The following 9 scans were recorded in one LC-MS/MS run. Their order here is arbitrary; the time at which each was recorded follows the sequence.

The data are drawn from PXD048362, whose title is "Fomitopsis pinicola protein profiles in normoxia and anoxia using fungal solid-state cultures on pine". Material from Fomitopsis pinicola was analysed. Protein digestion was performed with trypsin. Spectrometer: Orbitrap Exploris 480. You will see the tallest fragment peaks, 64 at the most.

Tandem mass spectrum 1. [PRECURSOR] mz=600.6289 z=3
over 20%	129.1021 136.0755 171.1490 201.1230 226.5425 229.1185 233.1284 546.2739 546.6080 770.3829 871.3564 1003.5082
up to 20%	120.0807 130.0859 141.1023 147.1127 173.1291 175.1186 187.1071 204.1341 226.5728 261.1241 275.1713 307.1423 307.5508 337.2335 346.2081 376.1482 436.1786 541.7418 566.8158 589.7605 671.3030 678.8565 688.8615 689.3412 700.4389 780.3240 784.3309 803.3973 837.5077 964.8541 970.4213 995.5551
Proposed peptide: YPYDEHSAHLQLAAGK [99%]
Peak identities: 129.1021 is y1-H2O, 130.0859 is y1-NH3, 136.0755 is immonium Y, 147.1127 is y1, 187.1071 is y2-NH3, 204.1341 is y2, 233.1284 is a2, 261.1241 is b2, 275.1713 is y3, 346.2081 is y4, 376.1482 is internal PYD, 546.2739 is y15+++, 546.6080 is y15+++ iso1, 566.8158 is y11++, 671.3030 is b11++, 688.8615 is y13++, 700.4389 is y7, 770.3829 is y14++, 837.5077 is y8, 995.5551 is y10
Elution time: 32.9 minutes

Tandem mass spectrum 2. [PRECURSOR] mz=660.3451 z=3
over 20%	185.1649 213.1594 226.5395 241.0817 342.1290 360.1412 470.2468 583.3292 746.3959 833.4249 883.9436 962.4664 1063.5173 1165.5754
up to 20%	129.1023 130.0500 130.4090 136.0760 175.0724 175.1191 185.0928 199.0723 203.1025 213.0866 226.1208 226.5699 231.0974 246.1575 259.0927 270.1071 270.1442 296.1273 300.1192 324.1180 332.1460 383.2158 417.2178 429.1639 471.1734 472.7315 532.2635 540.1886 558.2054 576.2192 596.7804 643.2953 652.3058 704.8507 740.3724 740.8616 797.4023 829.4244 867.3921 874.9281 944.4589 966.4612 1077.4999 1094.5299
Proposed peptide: LVSSIADKAQVNTQEYGR [99%]
Peak identities: 136.0760 is immonium Y, 175.1191 is y1, 185.1649 is a2, 213.1594 is b2, 652.3058 is y5, 704.8507 is y12++, 740.3724 is y13++, 867.3921 is y7, 874.9281 is y16-H2O++, 883.9436 is y16++, 966.4612 is y8, 1077.4999 is y9-NH3, 1094.5299 is y9, 1165.5754 is y10
Elution time: 36.8 minutes

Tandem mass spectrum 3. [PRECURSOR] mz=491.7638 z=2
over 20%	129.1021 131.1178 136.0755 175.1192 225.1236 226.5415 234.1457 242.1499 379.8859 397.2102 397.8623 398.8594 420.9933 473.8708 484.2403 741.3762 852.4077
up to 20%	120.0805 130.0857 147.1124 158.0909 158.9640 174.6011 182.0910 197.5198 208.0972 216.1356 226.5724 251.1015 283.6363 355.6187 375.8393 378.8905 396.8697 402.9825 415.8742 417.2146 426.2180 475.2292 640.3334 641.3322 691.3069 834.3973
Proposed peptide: LQTGVSYSK [99%]
Peak identities: 129.1021 is y1-H2O, 130.0857 is y1-NH3, 136.0755 is immonium Y, 147.1124 is y1, 216.1356 is y2-H2O, 225.1236 is b2-NH3, 234.1457 is y2, 242.1499 is b2, 397.2102 is y3, 426.2180 is y8-H2O++, 484.2403 is y4, 640.3334 is y6, 741.3762 is y7, 852.4077 is y8-NH3
Elution time: 19.8 minutes

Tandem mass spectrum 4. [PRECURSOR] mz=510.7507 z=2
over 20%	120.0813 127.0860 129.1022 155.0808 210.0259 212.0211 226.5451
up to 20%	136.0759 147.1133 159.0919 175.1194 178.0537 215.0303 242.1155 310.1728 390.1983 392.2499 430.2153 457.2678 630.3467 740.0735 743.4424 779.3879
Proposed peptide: GPSPWWYK [98%]
Peak identities: 127.0860 is a2, 129.1022 is y1-H2O, 136.0759 is immonium Y, 147.1133 is y1, 155.0808 is b2, 159.0919 is immonium W, 242.1155 is b3, 310.1728 is y2, 390.1983 is y5++, 779.3879 is y5
Elution time: 57.2 minutes

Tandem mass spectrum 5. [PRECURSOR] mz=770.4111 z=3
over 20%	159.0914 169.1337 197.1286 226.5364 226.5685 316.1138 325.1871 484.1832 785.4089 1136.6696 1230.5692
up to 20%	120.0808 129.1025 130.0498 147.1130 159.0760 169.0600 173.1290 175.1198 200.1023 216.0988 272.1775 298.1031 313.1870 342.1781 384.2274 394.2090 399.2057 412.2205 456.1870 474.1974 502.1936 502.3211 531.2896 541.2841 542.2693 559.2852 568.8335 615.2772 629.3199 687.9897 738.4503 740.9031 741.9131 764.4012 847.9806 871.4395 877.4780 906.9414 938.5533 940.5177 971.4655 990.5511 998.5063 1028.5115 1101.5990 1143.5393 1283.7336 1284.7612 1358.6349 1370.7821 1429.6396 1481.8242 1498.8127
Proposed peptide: EGEWIPVQSFPTTVHVELLK [99%]
Peak identities: 120.0808 is immonium F, 129.1025 is y1-H2O, 147.1130 is y1, 159.0760 is a2, 159.0914 is immonium W, 169.0600 is b2-H2O, 169.1337 is internal PV-CO, 197.1286 is internal PV, 216.0988 is internal QS, 298.1031 is b3-H2O, 316.1138 is b3, 325.1871 is internal PVQ, 412.2205 is internal PVQS, 474.1974 is a4, 484.1832 is b4-H2O, 502.1936 is b4, 502.3211 is y4, 559.2852 is internal PVQSF, 568.8335 is y10++, 615.2772 is b5, 738.4503 is y6, 740.9031 is y13-H2O++, 764.4012 is p-H2O+++, 847.9806 is y15++, 938.5533 is y8, 1136.6696 is y10, 1283.7336 is y11, 1370.7821 is y12, 1498.8127 is y13
Elution time: 88.4 minutes

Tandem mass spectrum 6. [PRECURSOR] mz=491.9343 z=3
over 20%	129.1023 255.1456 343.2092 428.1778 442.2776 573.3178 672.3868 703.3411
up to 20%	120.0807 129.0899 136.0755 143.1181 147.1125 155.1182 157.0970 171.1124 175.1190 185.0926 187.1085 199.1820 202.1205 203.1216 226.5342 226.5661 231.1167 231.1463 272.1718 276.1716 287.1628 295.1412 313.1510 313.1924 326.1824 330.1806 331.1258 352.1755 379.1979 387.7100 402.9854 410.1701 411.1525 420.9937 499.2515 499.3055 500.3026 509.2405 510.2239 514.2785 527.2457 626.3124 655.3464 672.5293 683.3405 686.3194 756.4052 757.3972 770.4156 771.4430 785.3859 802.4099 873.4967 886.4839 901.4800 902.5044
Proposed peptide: FKPSQDVVMVAPR [98%]
Peak identities: 120.0807 is immonium F, 143.1181 is internal VA-CO, 157.0970 is internal PS-CO, 171.1124 is internal VA, 175.1190 is y1, 185.0926 is internal PS, 203.1216 is internal VM-CO, 231.1167 is internal VM, 255.1456 is y2-NH3, 272.1718 is y2, 276.1716 is b2, 287.1628 is y5++, 295.1412 is internal PSQ-H2O, 313.1510 is internal PSQ, 326.1824 is y3-NH3, 331.1258 is internal SQD, 343.2092 is y3, 352.1755 is b6++, 428.1778 is internal PSQD, 442.2776 is y4, 527.2457 is internal PSQDV, 573.3178 is y5, 626.3124 is internal PSQDVV, 655.3464 is y12-NH3++, 672.3868 is y6, 686.3194 is b6-NH3, 703.3411 is b6, 785.3859 is b7-NH3, 802.4099 is b7, 886.4839 is y8, 901.4800 is b8
Elution time: 40.0 minutes

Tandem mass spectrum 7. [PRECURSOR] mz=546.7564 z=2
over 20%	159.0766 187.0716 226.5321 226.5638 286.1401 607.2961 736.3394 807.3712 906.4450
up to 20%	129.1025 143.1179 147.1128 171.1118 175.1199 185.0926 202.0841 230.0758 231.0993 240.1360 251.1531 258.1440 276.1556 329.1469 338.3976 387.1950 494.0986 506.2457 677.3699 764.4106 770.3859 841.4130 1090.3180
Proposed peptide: DAVAETTEEK [99%]
Peak identities: 129.1025 is y1-H2O, 143.1179 is internal AV-CO, 147.1128 is y1, 159.0766 is a2, 171.1118 is internal AV, 187.0716 is b2, 231.0993 is internal ET, 258.1440 is a3, 276.1556 is y2, 286.1401 is b3, 506.2457 is y4, 607.2961 is y5, 736.3394 is y6, 807.3712 is y7, 906.4450 is y8
Elution time: 13.6 minutes

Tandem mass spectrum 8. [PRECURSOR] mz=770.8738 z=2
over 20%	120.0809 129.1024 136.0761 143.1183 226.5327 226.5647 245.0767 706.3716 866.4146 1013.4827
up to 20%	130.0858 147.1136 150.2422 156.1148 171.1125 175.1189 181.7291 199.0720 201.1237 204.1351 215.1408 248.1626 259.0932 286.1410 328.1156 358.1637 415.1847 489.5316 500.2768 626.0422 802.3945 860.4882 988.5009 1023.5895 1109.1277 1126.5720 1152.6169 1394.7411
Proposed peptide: GLDELFSTEEATTK [99%]
Peak identities: 120.0809 is immonium F, 129.1024 is y1-H2O, 130.0858 is y1-NH3, 143.1183 is a2, 147.1136 is y1, 171.1125 is b2, 248.1626 is y2, 286.1410 is b3, 358.1637 is internal LDE, 415.1847 is b4, 866.4146 is y8, 1013.4827 is y9, 1126.5720 is y10
Elution time: 70.5 minutes

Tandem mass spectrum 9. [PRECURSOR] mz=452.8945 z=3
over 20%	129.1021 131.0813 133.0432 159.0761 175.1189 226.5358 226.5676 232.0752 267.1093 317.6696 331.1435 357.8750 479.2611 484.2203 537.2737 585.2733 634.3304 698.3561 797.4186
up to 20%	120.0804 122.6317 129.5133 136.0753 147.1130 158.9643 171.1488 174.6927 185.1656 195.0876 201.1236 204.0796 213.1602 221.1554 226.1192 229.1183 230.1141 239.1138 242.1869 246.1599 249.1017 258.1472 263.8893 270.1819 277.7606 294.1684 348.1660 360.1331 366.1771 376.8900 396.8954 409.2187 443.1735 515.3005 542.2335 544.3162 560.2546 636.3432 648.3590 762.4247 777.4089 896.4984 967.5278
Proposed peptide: TGAC[Carbamidomethyl]AVVITGHDR [99%]
Peak identities: 131.0813 is a2, 133.0432 is immonium C(cam), 159.0761 is b2, 175.1189 is y1, 230.1141 is b3, 270.1819 is internal AVV, 331.1435 is internal C[Carbamidomethyl]AV, 360.1331 is internal GAC[Carbamidomethyl]A, 443.1735 is b5-H2O, 484.2203 is y4, 542.2335 is b6-H2O, 560.2546 is b6, 585.2733 is y5, 698.3561 is y6, 797.4186 is y7, 896.4984 is y8, 967.5278 is y9
Probable second peptide in the scan: HEVLLKPQYAR, charge 3, m/z 451.93; its peaks: 267.1093 is b2, 366.1771 is b3, 409.2187 is y3, 479.2611 is b4, 537.2737 is y4, 634.3304 is y5, 762.4247 is y6
Elution time: 20.6 minutes